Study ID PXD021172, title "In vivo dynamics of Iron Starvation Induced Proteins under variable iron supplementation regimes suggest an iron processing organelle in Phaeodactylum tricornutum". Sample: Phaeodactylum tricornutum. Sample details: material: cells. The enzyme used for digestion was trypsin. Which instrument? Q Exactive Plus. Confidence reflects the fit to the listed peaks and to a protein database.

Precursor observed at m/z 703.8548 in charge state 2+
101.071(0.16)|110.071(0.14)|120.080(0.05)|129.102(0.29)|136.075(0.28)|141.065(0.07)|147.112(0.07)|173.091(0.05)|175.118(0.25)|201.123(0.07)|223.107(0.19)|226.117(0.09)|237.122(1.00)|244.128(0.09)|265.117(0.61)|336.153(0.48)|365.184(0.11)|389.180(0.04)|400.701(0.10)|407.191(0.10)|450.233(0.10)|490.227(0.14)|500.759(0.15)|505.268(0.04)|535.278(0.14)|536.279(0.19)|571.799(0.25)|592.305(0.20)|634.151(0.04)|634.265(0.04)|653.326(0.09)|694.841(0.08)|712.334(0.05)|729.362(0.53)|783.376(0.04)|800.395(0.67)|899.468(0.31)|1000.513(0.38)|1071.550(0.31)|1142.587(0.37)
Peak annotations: y1 at 175.118, y5 at 535.278, y6 at 729.362, y6++ at 365.184, y7 at 800.395, y7++ at 400.701, y8 at 899.468, y8++ at 450.233, y9 at 1000.513, y9++ at 500.759, y10 at 1071.550, y10++ at 536.279, y11 at 1142.587, y11++ at 571.799, y12++ at 653.326, b2 at 265.117, b3 at 336.153, b4 at 407.191, y6-NH3 at 712.334, y7-NH3 at 783.376, b4-H2O at 389.180, b5-H2O at 490.227, a2 at 237.122, parent-H2O++ at 694.841, internal AT at 173.091, internal TV at 201.123, internal AAT-H2O at 226.117, internal AAT at 244.128, Imm-H at 110.071, Imm-Y at 136.075
Sequence: TYAATVAH(+57.02)SVSSR
Confidence: tentative
Alternative assignments: n/a
Measured neutral mass: 1405.695 Da